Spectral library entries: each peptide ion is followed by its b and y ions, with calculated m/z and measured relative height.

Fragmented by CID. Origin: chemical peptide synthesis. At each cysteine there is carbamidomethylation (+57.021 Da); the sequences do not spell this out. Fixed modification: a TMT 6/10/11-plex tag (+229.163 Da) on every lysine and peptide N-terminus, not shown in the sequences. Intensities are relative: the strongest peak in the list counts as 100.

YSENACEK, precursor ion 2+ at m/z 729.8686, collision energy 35
376.276; 50 y1
393.234; 44 b1
480.266; 25 b2
490.239; 1 y6^2
505.318; 26 y2
609.308; 59 b3
665.349; 56 y3
723.351; 18 b4
736.386; 24 y4
794.388; 34 b5
850.429; 81 y5
954.419; 23 b6
979.472; 28 y6
1066.504; 100 y7
1083.461; 50 b7

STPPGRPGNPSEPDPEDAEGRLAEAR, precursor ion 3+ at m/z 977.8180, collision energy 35
317.202; 1 b1
386.725; 3 y7^2
418.250; 2 b2
486.765; 14 y9^2
544.278; 4 y10^2
547.301; 2 b9^2
559.320; 2 y5
639.344; 2 b11^2
657.326; 100 y12^2
703.865; 11 b12^2
763.366; 9 y14^2
772.442; 5 y7
809.905; 94 b14^2
825.478; 3 b6
871.403; 2 y16^2
919.929; 8 y17^2
922.952; 6 b16^2
980.466; 2 b17^2
1053.988; 3 y20^2
1080.506; 6 b19^2
1087.549; 2 y10
1093.595; 2 b9
1257.602; 3 y24^2
1277.680; 2 b11
1279.128; 3 b23^2
1308.126; 1 y25^2
1313.644; 26 y12
1343.649; 31 b24^2
1379.167; 7 b25^2
1406.723; 8 b12
1525.724; 2 y14
1618.802; 51 b14
1844.898; 1 b16
1959.925; 5 b17

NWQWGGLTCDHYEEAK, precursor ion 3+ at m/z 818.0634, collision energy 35
344.213; 9 b1
376.276; 27 y1
447.313; 40 y2
503.264; 27 y6^2
530.292; 12 b2
560.777; 5 y7^2
576.355; 41 y3
640.793; 9 y8^2
658.351; 31 b3
691.316; 17 y9^2
705.398; 100 y4
747.858; 11 y10^2
776.369; 11 y11^2
792.864; 47 b11^2
804.880; 16 y12^2
844.430; 19 b4
868.461; 72 y5
874.396; 42 b12^2
897.920; 20 y13^2
901.452; 15 b5
938.917; 53 b13^2
958.473; 21 b6
961.949; 3 y14^2
1003.439; 30 b14^2
1005.520; 17 y6
1038.957; 20 b15^2
1054.989; 10 y15^2
1071.557; 21 b7
1120.547; 9 y7
1172.605; 12 b8
1280.578; 2 y8
1332.636; 6 b9
1381.625; 2 y9
1447.663; 24 b10
1584.722; 1 b11
1608.753; 1 y12

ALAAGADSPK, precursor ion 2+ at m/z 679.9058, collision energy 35
301.207; 13 b1
376.276; 41 y1
402.227; 5 y6^2
414.291; 21 b2
473.328; 27 y2
485.328; 23 b3
529.806; 2 y9^2
556.366; 16 b4
560.361; 97 y3
613.387; 17 b5
684.424; 3 b6
746.425; 6 y5
799.451; 100 b7
803.446; 25 y6
874.483; 24 y7
886.483; 20 b8
945.520; 20 y8
983.536; 4 b9
1058.604; 16 y9

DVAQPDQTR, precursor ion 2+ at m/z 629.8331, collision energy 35
276.167; 5 y2
308.656; 1 y5^2
345.197; 44 b1
404.225; 86 y3
444.266; 26 b2
457.738; 1 y8^2
515.303; 36 b3
519.252; 2 y4
616.305; 32 y5
643.361; 78 b4
740.414; 2 b5
744.363; 7 y6
815.401; 26 y7
855.441; 100 b6
914.469; 30 y8
983.500; 9 b7
1084.547; 8 b8

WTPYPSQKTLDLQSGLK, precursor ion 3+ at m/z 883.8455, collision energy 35
376.276; 11 y1
416.250; 18 b1
489.360; 6 y2
517.297; 20 b2
546.381; 7 y3
614.350; 1 b3
633.413; 16 y4
723.911; 9 b8^2
761.472; 7 y5
774.435; 8 b9^2
777.413; 18 b4
780.990; 6 y10^2
830.977; 12 b10^2
845.019; 3 y11^2
874.466; 50 b5
888.490; 14 b11^2
937.062; 44 y13^2
945.032; 9 b12^2
961.498; 2 b6
989.583; 13 y7
1009.062; 19 b13^2
1018.593; 7 y14^2
1052.578; 4 b14^2
1067.120; 100 y15^2
1081.088; 7 b15^2
1089.557; 3 b7
1102.667; 5 y8
1117.643; 35 y16^2
1137.630; 13 b16^2
1203.715; 6 y9
1776.063; 2 y12

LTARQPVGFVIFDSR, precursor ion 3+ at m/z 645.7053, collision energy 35
262.151; 16 y2
262.627; 2 y4^2
336.224; 2 b4^2
498.314; 1 b7^2
526.824; 1 b8^2
600.359; 4 b9^2
637.330; 1 y5
649.893; 4 b10^2
706.435; 7 b11^2
779.969; 3 b12^2
796.931; 2 y14^2
837.482; 100 b13^2
880.998; 2 b14^2
940.489; 2 y8

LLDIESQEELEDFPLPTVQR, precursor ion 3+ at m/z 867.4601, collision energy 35
303.178; 6 y2
343.254; 5 b1
402.246; 10 y3
405.745; 3 y7^2
456.338; 5 b2
479.279; 8 y8^2
503.294; 3 y4
571.365; 11 b3
600.346; 86 y5
601.314; 18 y10^2
657.856; 3 y11^2
684.449; 22 b4
713.430; 6 y6
722.378; 1 y12^2
786.899; 2 y13^2
810.483; 100 y7
813.492; 30 b5
850.928; 5 y14^2
894.444; 2 y15^2
900.524; 5 b6
957.552; 16 y8
958.965; 23 y16^2
1015.507; 4 y17^2
1028.583; 15 b7
1072.579; 11 y9
1129.563; 6 y19^2
1157.625; 10 b8
1201.621; 5 y10
1286.668; 15 b9
1314.705; 2 y11
1399.752; 6 b10
1443.748; 1 y12
1528.794; 3 b11
1643.821; 8 b12
1790.890; 11 b13

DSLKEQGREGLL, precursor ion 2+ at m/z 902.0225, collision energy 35
345.197; 15 b1
432.229; 3 b2
545.313; 3 b3
580.340; 4 b6^2
587.351; 5 y5
608.851; 3 b7^2
629.869; 7 y9^2
644.373; 9 y6
686.411; 14 y10^2
729.927; 100 y11^2
751.422; 17 b9^2
772.431; 21 y7
779.933; 13 b10^2
836.475; 48 b11^2
1031.614; 24 b5
1159.672; 4 b6
1216.694; 2 b7
1258.732; 5 y9
1371.816; 2 y10
1372.795; 2 b8
1458.848; 14 y11

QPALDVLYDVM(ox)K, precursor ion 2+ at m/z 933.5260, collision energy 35
358.229; 84 b1
376.276; 47 y1
455.282; 8 b2
523.311; 13 y2
526.319; 16 b3
556.815; 3 y7^2
614.328; 39 y8^2
622.380; 45 y3
639.403; 18 b4
737.406; 24 y4
754.430; 100 b5
853.498; 42 b6
900.470; 37 y5
966.582; 29 b7
1013.554; 24 y6
1112.622; 47 y7
1129.646; 16 b8
1227.649; 21 y8
1244.672; 68 b9
1340.733; 8 y9
1343.741; 13 b10
1411.770; 3 y10
1490.776; 11 b11
1508.823; 71 y11